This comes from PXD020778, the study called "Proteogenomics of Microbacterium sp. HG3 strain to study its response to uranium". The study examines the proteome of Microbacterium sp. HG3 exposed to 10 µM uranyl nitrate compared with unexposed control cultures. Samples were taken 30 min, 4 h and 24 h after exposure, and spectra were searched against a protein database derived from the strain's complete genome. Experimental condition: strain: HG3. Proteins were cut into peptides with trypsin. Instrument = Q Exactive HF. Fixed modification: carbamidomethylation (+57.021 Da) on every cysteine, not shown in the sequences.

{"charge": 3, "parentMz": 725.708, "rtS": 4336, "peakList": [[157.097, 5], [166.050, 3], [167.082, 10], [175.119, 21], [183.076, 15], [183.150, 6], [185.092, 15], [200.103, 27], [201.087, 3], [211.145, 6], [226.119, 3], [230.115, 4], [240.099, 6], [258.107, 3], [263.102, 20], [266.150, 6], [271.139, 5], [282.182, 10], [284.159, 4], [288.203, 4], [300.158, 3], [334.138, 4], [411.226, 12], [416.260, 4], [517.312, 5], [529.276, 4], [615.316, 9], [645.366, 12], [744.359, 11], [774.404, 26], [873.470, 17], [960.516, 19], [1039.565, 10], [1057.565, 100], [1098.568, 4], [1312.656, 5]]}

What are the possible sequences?
* FDAPLAETSSVPSVEQTQLR | 0.90

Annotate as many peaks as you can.
157.097 -> internal PS-CO | 167.082 -> internal PS-H2O | 175.119 -> y1 | 183.076 -> internal AE-H2O | 183.150 -> internal PL-CO | 185.092 -> internal PS | 201.087 -> internal AE | 211.145 -> internal PL | 230.115 -> internal QT | 240.099 -> internal EQ-H2O | 258.107 -> internal EQ | 263.102 -> b2 | 266.150 -> internal SVP-H2O | 282.182 -> internal APL | 284.159 -> internal SVP | 288.203 -> y2 | 334.138 -> b3 | 411.226 -> internal PLAE | 416.260 -> y3 | 517.312 -> y4 | 529.276 -> y9^2 | 615.316 -> b6 | 645.366 -> y5 | 744.359 -> b7 | 774.404 -> y6 | 873.470 -> y7 | 960.516 -> y8 | 1039.565 -> y9-H2O | 1057.565 -> y9

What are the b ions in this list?
b2, b3, b6 and b7.

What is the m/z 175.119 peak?
The identity of the m/z 175.119 peak is y1: the last residue (R), charge 1+.

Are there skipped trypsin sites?
Zero.